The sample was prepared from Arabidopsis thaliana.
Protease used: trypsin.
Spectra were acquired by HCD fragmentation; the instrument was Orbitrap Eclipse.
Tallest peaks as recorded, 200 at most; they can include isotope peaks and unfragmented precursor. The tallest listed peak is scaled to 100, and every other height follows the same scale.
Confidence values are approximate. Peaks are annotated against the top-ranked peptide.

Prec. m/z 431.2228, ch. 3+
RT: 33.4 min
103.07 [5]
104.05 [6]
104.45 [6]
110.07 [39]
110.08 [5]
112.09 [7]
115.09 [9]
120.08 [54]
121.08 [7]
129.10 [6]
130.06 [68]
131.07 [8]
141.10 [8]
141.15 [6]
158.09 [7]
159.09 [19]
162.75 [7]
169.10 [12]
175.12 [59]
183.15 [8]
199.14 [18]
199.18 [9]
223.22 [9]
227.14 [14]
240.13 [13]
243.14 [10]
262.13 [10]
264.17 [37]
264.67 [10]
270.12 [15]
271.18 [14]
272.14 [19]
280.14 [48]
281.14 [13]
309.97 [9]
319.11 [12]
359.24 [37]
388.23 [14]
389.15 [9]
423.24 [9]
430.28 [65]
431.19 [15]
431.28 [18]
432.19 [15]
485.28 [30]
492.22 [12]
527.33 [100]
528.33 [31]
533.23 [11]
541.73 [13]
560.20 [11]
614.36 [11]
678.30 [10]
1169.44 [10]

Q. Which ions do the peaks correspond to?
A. y1+ (175.12); y3+ (359.24); y5+ (527.33); y5++ (264.17); y6+ (614.36); b3+ (280.14); b5+ (492.22); b6+ (678.30); y1-NH3+ (158.09); y2-NH3+ (271.18); b3-H2O+ (262.13); a2+ (115.09); int(PA-CO) (141.10); int(PA) (169.10); int(PAA) (240.13); imm. H (110.07); imm. R-NH3 (112.09); imm. W (159.09); y5++ isotope (264.67); b3+ isotope (281.14); y5+ isotope (528.33)

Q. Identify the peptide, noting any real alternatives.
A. {"AAHPDWSPAAIR": 0.99}

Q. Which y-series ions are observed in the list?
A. y1, y3, y5 and y6.